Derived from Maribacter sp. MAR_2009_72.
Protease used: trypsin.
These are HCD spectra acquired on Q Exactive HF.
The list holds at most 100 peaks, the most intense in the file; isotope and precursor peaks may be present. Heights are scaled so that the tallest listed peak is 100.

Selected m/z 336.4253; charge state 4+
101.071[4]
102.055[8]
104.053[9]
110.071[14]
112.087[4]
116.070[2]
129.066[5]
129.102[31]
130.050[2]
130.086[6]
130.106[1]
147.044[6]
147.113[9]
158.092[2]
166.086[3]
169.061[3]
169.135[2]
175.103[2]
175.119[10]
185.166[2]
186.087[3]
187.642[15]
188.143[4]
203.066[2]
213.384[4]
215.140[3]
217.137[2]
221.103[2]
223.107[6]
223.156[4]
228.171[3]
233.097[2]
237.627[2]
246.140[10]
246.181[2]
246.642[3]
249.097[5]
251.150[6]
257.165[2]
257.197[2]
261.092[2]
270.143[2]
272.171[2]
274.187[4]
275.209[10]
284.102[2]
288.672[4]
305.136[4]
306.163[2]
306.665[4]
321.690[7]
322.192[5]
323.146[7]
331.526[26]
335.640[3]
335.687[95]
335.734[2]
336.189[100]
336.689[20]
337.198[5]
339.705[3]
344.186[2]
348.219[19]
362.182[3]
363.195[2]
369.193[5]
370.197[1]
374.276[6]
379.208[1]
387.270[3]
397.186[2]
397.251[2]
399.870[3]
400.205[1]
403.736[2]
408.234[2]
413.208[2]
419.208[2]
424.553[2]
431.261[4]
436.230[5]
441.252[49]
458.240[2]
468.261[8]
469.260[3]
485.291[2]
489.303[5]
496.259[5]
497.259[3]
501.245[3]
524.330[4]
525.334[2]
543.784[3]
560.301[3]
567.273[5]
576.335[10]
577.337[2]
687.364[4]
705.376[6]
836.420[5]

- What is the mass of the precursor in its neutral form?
  From (m/z − 1.00728) × 4 we get 1341.672 Da.

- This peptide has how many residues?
  12 residues.

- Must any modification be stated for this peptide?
  The answer is no.

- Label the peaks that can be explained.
  101.071 a_2, 102.055 imm E, 104.053 imm M, 110.071 imm H, 129.066 b_2, 129.102 y_1-H2O, 130.086 y_1-NH3, 130.106 y_1-H2O M+1, 147.113 y_1, 187.642 y_3++, 188.143 y_3++ M+1, 257.197 y_2-H2O, 275.209 y_2, 288.672 y_5++, 323.146 internal GQH, 344.186 y_6-H2O++, 374.276 y_3, 379.208 internal QHI, 424.553 y_11+++, 436.230 internal GQHI, 489.303 y_4, 543.784 y_9++, 576.335 y_5, 577.337 y_5 M+1, 687.364 y_6-H2O, 705.376 y_6, 836.420 y_7

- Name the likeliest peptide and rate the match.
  {"AGQHIMESDVKK": 0.99}